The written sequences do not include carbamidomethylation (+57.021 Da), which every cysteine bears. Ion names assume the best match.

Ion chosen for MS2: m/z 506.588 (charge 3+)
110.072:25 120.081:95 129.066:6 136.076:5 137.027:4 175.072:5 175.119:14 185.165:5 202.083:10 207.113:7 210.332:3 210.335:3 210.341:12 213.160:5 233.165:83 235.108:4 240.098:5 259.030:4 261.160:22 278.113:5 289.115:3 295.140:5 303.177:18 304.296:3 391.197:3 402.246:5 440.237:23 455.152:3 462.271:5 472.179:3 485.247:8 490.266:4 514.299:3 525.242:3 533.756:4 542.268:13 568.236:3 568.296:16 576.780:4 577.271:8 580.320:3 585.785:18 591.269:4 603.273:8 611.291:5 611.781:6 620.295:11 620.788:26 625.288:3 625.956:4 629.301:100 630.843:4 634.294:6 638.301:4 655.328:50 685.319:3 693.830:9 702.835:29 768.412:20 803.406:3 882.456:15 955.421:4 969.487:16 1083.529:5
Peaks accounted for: 629.301 is y11++, 120.081 is immonium F, 233.165 is a2, 655.328 is y5, 702.835 is y12++, 620.788 is y11-NH3++, 110.072 is immonium H, 440.237 is y3, 261.160 is b2, 768.412 is y6, 303.177 is y2, 585.785 is y10++, 568.296 is y4, 969.487 is y8, 882.456 is y7, 175.119 is y1, 542.268 is y9++, 620.295 is y11-H2O++, 202.083 is int. SN, 693.830 is y12-H2O++, 577.271 is y10-NH3++, 485.247 is y8++, 207.113 is int. FS-CO, 175.072 is int. SS, 1083.529 is y9, 533.756 is y9-NH3++, 638.301 is y5-NH3, 235.108 is int. FS, 576.780 is y10-H2O++, 289.115 is int. SSN
First choice: LFSSNSNLSQHQR (confidence 0.99)
Modified residues: none; Elemental formula: C63H100N22O22; Matched intensity: 81%; From protein: Zinc finger protein 528 (ZNF528, Q3MIS6); Measured neutral mass: 1516.742 Da; Order not fixed by the main ion series: none

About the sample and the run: The sample was prepared from Homo sapiens. Sample conditions: strain: U2OS; material: cells; method: Q Exactive HF; fraction: F5. The digest was prepared with trypsin. Fragmentation was done with HCD.